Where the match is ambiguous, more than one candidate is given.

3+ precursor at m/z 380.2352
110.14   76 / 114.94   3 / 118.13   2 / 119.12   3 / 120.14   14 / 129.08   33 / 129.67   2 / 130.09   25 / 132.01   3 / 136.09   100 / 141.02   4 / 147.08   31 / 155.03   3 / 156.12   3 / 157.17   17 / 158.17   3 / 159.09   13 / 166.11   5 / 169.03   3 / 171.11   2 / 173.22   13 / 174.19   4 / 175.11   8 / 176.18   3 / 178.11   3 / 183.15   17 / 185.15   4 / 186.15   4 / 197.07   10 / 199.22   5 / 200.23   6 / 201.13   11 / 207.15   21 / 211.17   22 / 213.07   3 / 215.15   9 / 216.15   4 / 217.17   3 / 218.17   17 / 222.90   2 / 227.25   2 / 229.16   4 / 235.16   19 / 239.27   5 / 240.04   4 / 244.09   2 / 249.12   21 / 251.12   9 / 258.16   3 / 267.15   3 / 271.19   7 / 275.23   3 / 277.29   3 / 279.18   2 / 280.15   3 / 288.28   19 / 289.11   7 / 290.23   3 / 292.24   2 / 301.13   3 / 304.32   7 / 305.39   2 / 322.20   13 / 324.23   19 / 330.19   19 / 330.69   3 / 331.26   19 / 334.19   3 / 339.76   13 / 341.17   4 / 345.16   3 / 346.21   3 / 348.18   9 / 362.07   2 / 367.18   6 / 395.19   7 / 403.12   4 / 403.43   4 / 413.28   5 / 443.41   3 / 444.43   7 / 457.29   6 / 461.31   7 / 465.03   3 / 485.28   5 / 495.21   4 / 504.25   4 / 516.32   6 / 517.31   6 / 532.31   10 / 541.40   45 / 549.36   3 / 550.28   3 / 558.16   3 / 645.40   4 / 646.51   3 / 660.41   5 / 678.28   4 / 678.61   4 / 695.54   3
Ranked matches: {"LYAIHPLLAK": "99%"}
Formula: C56H91N13O12
Mass error: -6.4 ppm
Bonds covered: 4 of 9
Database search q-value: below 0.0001
Taxon: Prymnesium parvum
Precursor neutral mass: 1137.684 Da
Fragment ions: 147.08 y1 | 218.17 y2 | 444.43 y4 | 541.40 y5 | 129.08 y1-H2O | 201.13 y2-NH3 | 330.19 b3-H2O | 249.12 a2 | 348.18 b3 or b6^2 | 110.14 imm H | 136.09 imm Y

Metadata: Organism: Prymnesium parvum. Bottom-up label-free proteomics of the haptophyte alga Prymnesium parvum strain 12B1, aimed at finding tryptic peptides that confirm expression of the putative giant PKZILLA polyketide synthase proteins. One cell pellet was digested and injected three times as technical replicates. Experimental condition: strain: 12B1; material: lyophilized cell pellet; extract: tryptic peptides (urea/SDS lysate). Digestion enzyme: trypsin. The instrument was Orbitrap Fusion, and the fragmentation method was HCD. Expect fragment mass errors of up to 0.5 m/z.